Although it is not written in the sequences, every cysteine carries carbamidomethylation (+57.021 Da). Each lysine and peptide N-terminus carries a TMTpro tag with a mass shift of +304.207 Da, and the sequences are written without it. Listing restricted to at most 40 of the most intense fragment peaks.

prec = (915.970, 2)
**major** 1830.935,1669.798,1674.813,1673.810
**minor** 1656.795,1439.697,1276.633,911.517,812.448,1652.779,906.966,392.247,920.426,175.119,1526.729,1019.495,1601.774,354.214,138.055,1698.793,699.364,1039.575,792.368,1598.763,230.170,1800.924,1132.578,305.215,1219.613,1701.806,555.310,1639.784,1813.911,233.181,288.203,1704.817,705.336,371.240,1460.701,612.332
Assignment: SYGSLVQSSCSPVR (almost certain, 99%)
Mods: only the fixed ones | Molecular formula: C71[13C]7H128N20[15N]2O26S | Matched intensity: 55% | Backbone bonds with an ion: 10 of 13 | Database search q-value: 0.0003 | Source protein: LysM and putative peptidoglycan-binding domain-containing protein 1 (Lysmd1, Q5HZA4) | Protein positions: 23-36 | Precursor neutral mass: 1829.925 Da | Stretches of unproven order: S9-S11, P12-V13
Peak assignments: 1830.935 is prec, 1439.697 is y13, 1276.633 is y12, 911.517 is b6, 812.448 is b5, 906.966 is prec-H2O²⁺, 392.247 is b1, 920.426 is y8, 175.119 is y1, 1019.495 is y9, 354.214 is y3-NH3, 699.364 is b4, 1039.575 is b7, 792.368 is y7, 1132.578 is y10, 305.215 is tag ion, 1219.613 is y11, 555.310 is b2, 1639.784 is b13-NH3, 705.336 is y6, 371.240 is y3, 1460.701 is b11, 612.332 is b3

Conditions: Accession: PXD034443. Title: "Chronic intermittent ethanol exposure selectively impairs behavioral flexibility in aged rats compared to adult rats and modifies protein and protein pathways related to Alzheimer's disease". The biological material was derived from Rattus norvegicus. The sample: material: hippocampus; time: young adult (8 weeks old at start); tmt mix: ethanol gavage and water gavage rats; fraction: 4. The digestion used trypsin. The mass spectrometer was Q Exactive HF.